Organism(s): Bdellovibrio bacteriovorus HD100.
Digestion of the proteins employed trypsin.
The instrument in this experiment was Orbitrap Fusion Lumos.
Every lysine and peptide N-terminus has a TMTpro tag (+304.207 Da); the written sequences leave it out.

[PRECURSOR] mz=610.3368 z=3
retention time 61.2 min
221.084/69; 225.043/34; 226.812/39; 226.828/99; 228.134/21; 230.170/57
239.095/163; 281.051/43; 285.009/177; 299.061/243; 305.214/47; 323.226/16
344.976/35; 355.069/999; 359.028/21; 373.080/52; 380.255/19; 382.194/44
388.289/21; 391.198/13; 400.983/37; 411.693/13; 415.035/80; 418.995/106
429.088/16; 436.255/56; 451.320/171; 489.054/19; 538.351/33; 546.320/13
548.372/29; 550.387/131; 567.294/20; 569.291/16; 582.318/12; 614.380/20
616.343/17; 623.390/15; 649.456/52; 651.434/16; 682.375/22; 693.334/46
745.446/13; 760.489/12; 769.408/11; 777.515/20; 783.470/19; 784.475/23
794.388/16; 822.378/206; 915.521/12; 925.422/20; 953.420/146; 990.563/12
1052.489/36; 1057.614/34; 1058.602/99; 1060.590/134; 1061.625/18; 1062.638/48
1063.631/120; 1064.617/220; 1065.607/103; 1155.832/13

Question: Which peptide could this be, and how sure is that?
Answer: GTDDEMVQVVK [confident, 99%]

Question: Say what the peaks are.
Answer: b5 = 822.378; y1 = 451.320; b6 = 953.420; y2 = 550.387; y3 = 649.456; intact tag = 305.214; b4 = 693.334; b7 = 1052.489; a6 = 925.422; y4 = 777.515; a5 = 794.388; y4-NH3 = 760.489

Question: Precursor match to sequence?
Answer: Calculated m/z 610.3372 implies an error of -0.6 ppm.

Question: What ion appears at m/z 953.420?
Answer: The peak at m/z 953.420 comes from b6, that is, the first 6 residues (GTDDEM), charge 1+.

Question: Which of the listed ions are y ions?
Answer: y1, y2, y3 and y4.

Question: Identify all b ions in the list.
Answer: b4, b5, b6 and b7.